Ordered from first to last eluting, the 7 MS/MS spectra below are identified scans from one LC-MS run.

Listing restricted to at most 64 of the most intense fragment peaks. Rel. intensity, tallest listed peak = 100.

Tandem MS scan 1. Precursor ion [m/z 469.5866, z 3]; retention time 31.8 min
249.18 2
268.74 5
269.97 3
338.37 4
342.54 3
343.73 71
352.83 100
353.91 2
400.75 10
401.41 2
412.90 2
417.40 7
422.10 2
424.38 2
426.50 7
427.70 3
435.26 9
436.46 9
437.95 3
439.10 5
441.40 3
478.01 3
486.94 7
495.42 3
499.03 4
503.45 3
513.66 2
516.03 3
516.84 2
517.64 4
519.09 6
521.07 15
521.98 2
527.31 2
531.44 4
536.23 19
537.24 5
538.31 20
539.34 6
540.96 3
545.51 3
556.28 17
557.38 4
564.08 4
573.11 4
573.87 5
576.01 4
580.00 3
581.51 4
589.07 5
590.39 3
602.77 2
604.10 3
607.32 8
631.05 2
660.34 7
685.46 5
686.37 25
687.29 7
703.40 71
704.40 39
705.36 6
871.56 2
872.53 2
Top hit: KLNISFPATGCQK
How sure: 90%
Protein: Small ribosomal subunit protein eS6 (RPS6, P62753)
Protein positions: 2-14
Assigned peaks: y7^2+ = 352.83 | b6 = 703.40 | y7-H2O or b6-NH3 = 686.37 | b5-H2O = 538.31 | y5 = 536.23 | b5 = 556.28 | b7^2+ = 400.75 | b8^2+ = 436.46 | y4 = 435.26 | y6 = 607.32 | y5 M+1 = 537.24 | b5 M+1 = 557.38 | b8 = 871.56

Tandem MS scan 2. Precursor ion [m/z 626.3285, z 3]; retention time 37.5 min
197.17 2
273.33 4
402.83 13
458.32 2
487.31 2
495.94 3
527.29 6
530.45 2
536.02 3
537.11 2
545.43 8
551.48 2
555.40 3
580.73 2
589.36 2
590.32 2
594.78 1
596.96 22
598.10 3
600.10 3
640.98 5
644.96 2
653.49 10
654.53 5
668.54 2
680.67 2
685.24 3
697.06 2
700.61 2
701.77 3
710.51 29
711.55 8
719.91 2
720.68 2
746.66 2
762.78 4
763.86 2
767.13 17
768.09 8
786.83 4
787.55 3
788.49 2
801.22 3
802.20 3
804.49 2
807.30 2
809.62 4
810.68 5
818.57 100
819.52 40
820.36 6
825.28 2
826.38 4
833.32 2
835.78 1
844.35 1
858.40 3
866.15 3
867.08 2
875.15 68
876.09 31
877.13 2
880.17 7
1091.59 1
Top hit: KLCLNICVGESGDRLTR
How sure: 90%
Protein: Large ribosomal subunit protein uL5 (RPL11, P62913)
Protein positions: 19-35
Assigned peaks: y15^2+ = 818.57 | y16^2+ = 875.15 | y13^2+ = 710.51 | y11^2+ = 596.96 | y14^2+ = 767.13 | y7^2+ = 402.83 | y12^2+ = 653.49 | y4 or y10^2+ = 545.43 | y4-H2O = 527.29 | y4^2+ = 273.33 | y9^2+ = 495.94 | b6 = 685.24

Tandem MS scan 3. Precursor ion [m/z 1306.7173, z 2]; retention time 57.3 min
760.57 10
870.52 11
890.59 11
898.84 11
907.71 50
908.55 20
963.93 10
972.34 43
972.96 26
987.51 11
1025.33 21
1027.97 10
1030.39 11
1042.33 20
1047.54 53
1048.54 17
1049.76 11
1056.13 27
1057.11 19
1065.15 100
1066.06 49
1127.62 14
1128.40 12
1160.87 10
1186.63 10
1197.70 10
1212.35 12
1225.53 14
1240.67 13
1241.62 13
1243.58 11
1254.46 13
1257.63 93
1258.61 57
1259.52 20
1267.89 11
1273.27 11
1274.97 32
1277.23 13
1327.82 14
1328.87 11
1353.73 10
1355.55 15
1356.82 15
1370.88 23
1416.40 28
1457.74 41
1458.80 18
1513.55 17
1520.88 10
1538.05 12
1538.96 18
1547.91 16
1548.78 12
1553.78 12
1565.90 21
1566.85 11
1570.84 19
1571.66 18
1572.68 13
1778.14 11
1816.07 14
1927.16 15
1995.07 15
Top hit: KLLEGEESRISLPLPNFSSLNLR
How sure: 99%
Elemental formula: C116H194N32O36
Protein: Vimentin (VIM, P08670)
Protein positions: 402-424
Order not fixed by the main ion series: K1-E4, G5-E6, S8-R9, P13-L14, P15-R23
Assigned peaks: y19^2+ = 1065.15 | y11 = 1257.63 | y11 M+1 = 1258.61 | y9 = 1047.54 | y16^2+ = 907.71 | y17^2+ = 972.34 | y13 = 1457.74 | y12 = 1370.88 | b14 = 1565.90 | y14 = 1570.84 | y13 M+1 = 1458.80 | y14 M+1 = 1571.66 | y9 M+1 = 1048.54 | b14-H2O = 1547.91 | a10 = 1127.62 | b11-NH3 = 1225.53 | y11-NH3 = 1240.67 | y14-NH3 = 1553.78 | b14 M+1 = 1566.85 | y12-NH3 = 1353.73

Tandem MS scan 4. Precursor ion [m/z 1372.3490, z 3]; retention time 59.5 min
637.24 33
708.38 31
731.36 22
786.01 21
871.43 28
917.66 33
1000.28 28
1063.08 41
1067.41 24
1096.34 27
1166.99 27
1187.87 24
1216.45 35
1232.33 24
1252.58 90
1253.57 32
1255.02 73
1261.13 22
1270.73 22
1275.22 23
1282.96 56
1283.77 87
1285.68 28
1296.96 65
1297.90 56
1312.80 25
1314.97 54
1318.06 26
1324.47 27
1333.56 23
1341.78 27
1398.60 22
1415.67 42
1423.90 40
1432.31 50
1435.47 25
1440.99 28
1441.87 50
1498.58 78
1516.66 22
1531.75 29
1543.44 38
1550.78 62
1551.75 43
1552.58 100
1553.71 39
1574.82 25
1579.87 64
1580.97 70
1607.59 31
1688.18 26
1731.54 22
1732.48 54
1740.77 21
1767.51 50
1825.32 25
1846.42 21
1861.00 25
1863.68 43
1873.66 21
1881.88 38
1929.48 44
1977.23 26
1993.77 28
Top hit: LIKNNASTDYDLSDKSINPLGGFVHYGEVTNDFVMLK
How sure: 90%
Elemental formula: C184H284N46O59S
Protein: Large ribosomal subunit protein uL3 (RPL3, P39023)
Protein positions: 298-334
Order not fixed by the main ion series: K3-N4, N5-A6, T8-D9, L12-S13, K15-V24, G27-V29, T30-D32, F33-K37
Assigned peaks: y13 = 1552.58 | y11 = 1252.58 | y27^2+ = 1498.58 | y35^3+ = 1296.96 | y28^2+ = 1579.87 | b14 = 1550.78 | y23^2+ = 1282.96 | b26^2+ = 1432.31 | b14 M+1 = 1551.75 | y12 = 1415.67 | y13 M+1 = 1553.71 | y33^3+ = 1216.45 | y5 = 637.24 | y11 M+1 = 1253.57 | y19^3+ or y12^2+ = 708.38 | y26^2+ = 1440.99 | b25-H2O^2+ = 1341.78 | y30^2+ = 1688.18 | b13 = 1435.47 | b29^2+ = 1574.82 | b17-H2O = 1861.00 | y12-NH3 = 1398.60 | b28-H2O^2+ or b28-NH3^2+ = 1516.66 | y31^2+ = 1731.54

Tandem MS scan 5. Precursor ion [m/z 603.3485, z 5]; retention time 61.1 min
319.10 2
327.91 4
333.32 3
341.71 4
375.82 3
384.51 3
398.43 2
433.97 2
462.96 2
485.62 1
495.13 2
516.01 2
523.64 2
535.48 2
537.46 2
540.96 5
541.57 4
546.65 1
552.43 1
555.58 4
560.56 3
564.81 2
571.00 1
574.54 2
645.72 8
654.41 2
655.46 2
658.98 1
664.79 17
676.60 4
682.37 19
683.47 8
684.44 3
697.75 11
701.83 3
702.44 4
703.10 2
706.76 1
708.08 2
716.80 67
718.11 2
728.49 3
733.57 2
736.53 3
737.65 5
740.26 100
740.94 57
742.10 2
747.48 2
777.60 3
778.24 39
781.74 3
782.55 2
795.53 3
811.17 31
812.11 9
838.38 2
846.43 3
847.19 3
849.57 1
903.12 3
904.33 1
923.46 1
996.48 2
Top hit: ALRGANVIAGVWLEEAGQKLSIYNALKK
How sure: 90%
Elemental formula: C137H226N38O38
Protein: Plectin (PLEC, Q15149)
Protein positions: 3156-3183
Order not fixed by the main ion series: A1-N6, L13-I22, Y23-K28
Assigned peaks: y20^3+ = 740.26 | y19^3+ = 716.80 | y21^3+ = 778.24 | y22^3+ = 811.17 | b7 = 682.37 | y17^3+ = 664.79 | y18^3+ = 697.75 | b7 M+1 = 683.47 | y16^2+ = 903.12 | y6 = 736.53 | b8 = 795.53 | b8-H2O = 777.60 | b9^2+ = 433.97

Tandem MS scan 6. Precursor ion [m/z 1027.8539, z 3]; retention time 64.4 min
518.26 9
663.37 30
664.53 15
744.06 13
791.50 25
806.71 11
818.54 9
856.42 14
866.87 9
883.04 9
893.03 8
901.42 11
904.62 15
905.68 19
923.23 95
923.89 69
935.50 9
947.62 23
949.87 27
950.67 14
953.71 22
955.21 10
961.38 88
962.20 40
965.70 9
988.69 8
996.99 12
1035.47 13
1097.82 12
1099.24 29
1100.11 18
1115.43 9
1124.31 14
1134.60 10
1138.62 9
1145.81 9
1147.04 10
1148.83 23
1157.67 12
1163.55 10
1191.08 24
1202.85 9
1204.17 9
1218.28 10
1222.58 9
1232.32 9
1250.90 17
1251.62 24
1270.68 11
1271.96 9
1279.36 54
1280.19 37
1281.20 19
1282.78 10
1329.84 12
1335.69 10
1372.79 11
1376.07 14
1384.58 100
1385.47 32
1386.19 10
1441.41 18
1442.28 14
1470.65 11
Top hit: SINPLGGFVHYGEVTNDFVMLKGCVVGTK
How sure: 90%
Protein: Large ribosomal subunit protein uL3 (RPL3, P39023)
Protein positions: 313-341
Assigned peaks: y26^2+ = 1384.58 | y26^3+ = 923.23 | y27^3+ = 961.38 | y24^2+ = 1279.36 | y7 = 663.37 | y20^2+ = 1099.24 | y8 = 791.50 | y21^2+ = 1148.83 | y27^2+ = 1441.41 | y23^2+ = 1250.90 | y7 M+1 = 664.53 | y9 = 904.62 | y10 = 1035.47 | b14 = 1470.65 | y15^2+ = 806.71 | y11 = 1134.60 | y25^2+ = 1335.69 | b18-H2O^2+ = 965.70

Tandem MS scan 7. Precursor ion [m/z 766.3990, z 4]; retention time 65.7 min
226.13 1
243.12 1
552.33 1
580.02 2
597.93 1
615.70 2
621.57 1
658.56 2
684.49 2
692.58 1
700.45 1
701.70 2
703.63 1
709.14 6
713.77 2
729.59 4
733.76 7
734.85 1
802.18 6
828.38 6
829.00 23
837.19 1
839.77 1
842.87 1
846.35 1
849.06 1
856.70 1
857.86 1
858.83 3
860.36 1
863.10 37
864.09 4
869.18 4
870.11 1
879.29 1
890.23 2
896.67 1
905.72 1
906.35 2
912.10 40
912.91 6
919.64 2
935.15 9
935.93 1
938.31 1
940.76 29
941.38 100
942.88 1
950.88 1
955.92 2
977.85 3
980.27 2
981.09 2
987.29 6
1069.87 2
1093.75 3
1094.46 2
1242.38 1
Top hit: NQSFCPTVNLDKLWTLVSEQTRVNAAK
How sure: 90%
Protein: Large ribosomal subunit protein uL15 (RPL27A, P46776)
Protein positions: 66-92
Assigned peaks: y24^3+ = 912.10 | y23^3+ = 863.10 | y25^3+ = 940.76 | y25-H2O^3+ = 935.15 | y14^2+ = 802.18 | y13^2+ = 709.14 | y19^3+ = 729.59 | y19^2+ = 1093.75 | y15^2+ = 858.83 | y17^2+ = 980.27

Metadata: This one is from Homo sapiens. Enzyme: trypsin. Precursors were fragmented using CID; instrument: LTQ Orbitrap Velos. Fragment tolerance: 0.5 m/z.